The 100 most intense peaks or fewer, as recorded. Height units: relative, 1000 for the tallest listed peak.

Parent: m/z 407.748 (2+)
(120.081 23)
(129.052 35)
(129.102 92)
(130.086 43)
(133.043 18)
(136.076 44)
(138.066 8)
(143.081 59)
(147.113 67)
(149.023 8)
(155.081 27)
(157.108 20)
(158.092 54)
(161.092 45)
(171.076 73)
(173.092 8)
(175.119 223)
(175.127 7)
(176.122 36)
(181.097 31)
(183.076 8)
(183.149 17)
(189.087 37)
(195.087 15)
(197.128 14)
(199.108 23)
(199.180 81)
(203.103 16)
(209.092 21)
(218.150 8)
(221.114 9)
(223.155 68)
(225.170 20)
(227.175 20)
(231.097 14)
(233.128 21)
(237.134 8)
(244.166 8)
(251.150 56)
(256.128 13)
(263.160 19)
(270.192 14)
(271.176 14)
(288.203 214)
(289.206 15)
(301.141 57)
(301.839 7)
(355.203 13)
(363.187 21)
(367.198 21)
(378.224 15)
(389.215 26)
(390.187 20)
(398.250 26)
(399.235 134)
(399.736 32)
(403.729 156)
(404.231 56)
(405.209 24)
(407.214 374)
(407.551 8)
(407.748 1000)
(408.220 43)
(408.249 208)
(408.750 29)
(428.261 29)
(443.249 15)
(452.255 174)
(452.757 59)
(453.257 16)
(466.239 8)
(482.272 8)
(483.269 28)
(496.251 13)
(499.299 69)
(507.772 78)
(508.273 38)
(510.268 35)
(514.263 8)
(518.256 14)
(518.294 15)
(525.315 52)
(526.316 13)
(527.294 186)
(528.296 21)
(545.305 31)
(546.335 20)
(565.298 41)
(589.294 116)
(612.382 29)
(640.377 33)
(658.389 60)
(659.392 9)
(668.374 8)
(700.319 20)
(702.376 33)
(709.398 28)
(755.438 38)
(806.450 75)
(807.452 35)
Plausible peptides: none found

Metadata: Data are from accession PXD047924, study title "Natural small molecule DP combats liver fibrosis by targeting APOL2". Sampled organism(s): Homo sapiens. Experimental condition: strain: LX-2; material: hepatic stellate cells (live-cell labeling); comparison: 20 µM DP-PT probe versus 20 µM DP-PT probe plus 100 µM DP. Digest: trypsin. The peptide ions were fragmented by HCD; the mass spectrometer was Q Exactive.